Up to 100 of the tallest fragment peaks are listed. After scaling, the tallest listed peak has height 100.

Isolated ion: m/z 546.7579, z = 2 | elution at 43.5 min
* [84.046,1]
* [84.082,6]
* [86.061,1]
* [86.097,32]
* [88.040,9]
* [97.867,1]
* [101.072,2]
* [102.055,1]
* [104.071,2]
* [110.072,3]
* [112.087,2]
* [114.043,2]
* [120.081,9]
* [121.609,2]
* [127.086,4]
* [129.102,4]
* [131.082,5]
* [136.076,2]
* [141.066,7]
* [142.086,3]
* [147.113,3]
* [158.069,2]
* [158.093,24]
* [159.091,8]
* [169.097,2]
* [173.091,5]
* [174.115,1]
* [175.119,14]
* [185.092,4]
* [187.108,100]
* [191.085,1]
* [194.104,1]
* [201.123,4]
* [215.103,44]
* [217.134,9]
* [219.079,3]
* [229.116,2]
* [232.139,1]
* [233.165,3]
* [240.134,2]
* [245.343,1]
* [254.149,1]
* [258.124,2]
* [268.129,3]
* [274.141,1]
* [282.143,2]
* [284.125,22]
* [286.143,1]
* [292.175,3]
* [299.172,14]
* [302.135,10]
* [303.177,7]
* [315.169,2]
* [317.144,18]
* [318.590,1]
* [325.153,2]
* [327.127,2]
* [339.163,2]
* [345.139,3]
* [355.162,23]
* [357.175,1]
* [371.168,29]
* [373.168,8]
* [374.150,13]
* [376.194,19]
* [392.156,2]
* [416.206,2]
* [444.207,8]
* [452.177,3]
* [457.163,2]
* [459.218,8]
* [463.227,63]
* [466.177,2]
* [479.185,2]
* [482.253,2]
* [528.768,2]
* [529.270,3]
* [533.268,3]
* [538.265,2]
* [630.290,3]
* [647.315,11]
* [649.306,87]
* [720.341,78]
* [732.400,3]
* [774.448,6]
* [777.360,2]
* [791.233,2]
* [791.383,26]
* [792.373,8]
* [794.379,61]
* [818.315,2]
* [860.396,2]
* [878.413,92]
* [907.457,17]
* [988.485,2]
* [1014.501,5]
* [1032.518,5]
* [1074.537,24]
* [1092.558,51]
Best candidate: DVSAAWSGSGR
Confidence in the match: 99%
Modifications: none
Calculated monoisotopic mass: 1091.4996 Da
Mass error: +1.5 ppm
Explained intensity: 58%
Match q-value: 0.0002
Protein: Essential MCU regulator, mitochondrial (SMDT1, Q9H4I9)
Protein's organism: Homo sapiens
Observed mass: 1091.501 Da
Ions assigned: 175.119 y1 +R, 232.139 y2 +G, 376.194 y4 +GS, 463.227 y5 +S, 649.306 y6 +W, 325.153 y6^2, 720.341 y7 +A, 791.383 y8 +A, 878.413 y9 +S, 215.103 b2 +DV, 302.135 b3 +S, 373.168 b4 +A, 444.207 b5 +A, 630.290 b6 +W, 158.093 y1-NH3, 860.396 y9-H2O, 284.125 b3-H2O, 355.162 b4-H2O, 88.040 a1, 187.108 a2, 274.141 a3, 258.124 int AW, 112.087 immonium R-NH3, 159.091 immonium W

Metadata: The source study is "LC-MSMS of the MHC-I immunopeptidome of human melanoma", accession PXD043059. The biological material was derived from Homo sapiens. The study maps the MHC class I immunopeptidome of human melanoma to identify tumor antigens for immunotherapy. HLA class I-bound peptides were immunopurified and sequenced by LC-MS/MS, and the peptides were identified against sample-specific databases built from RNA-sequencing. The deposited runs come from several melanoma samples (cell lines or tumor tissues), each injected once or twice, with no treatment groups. Sample conditions: extract: MHC class I immunoprecipitated peptides. Digestion: none; peptides measured without protease treatment. Instrument for these spectra: orbitrap.